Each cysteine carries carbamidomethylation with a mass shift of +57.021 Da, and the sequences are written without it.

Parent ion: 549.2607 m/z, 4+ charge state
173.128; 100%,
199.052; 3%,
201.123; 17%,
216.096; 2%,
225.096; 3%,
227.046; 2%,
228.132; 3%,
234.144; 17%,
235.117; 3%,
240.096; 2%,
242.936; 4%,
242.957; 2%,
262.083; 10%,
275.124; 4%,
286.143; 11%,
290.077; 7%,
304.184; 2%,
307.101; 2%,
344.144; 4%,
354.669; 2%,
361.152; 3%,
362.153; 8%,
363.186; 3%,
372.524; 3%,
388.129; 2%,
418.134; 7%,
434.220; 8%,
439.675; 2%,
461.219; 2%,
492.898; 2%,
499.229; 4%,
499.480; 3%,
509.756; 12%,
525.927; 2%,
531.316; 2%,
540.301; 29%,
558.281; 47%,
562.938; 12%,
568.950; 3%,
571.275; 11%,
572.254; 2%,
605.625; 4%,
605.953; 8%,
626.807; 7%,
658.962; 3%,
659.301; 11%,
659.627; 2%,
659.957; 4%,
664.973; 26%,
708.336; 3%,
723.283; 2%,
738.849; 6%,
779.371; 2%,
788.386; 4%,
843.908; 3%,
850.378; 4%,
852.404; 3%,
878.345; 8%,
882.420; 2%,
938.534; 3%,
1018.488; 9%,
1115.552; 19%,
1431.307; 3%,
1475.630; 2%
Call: SLCEQVSHHPPAAAHHAESK at M+1
Conf.: 90%
Alternatives: none found
Mods: only the fixed ones
Bonds covered: 15 of 19
Protein match: Oxysterol-binding protein 1 (OSBP, P22059)
Protein positions: 515-534
Precursor neutral mass: 2193.014 Da (M+1 peak)
Residues the ladder does not order: S1-L2, S7-H8, S19-K20
Explained peaks: a2 at 173.128; b2 at 201.123; internal-SH at 225.096; internal-QV at 228.132; y2 at 234.144; internal-HP at 235.117; internal-CE-CO at 262.083; internal-HH at 275.124; y5++ at 286.143; internal-CE at 290.077; internal-SHH-H2O at 344.144; y6++ at 354.669; b3 at 361.152; internal-SHH at 362.153; y3 at 363.186; y11+++ at 372.524; internal-CEQ at 418.134; y4 at 434.220; y9++ at 461.219; y14+++ at 492.898; y10++ at 509.756; y15+++ at 525.927; y11++ at 558.281; y5 at 571.275; y12++ at 626.807; y18+++ at 664.973; y6 at 708.336; y14++ at 738.849; y7 at 779.371; y15++ at 788.386; y16-NH3++ at 843.908; y16++ at 852.404; y10 at 1018.488; y11 at 1115.552

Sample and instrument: Species sampled: Homo sapiens. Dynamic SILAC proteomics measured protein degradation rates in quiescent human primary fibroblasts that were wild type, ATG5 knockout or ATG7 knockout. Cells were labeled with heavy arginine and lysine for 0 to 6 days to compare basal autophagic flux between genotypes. Recorded for this sample: strain: HCA2-hTert; material: primary fibroblasts; genotype: ATG7 knockout; treatment: heavy SILAC labeling (13C6 Arg, 13C6 Lys); time: 2 days of labeling; medium: SILAC MEM with 15% dialyzed FBS; setting: confluent quiescent culture. Proteins were proteolysed with trypsin. Tandem mass spectra were obtained by HCD.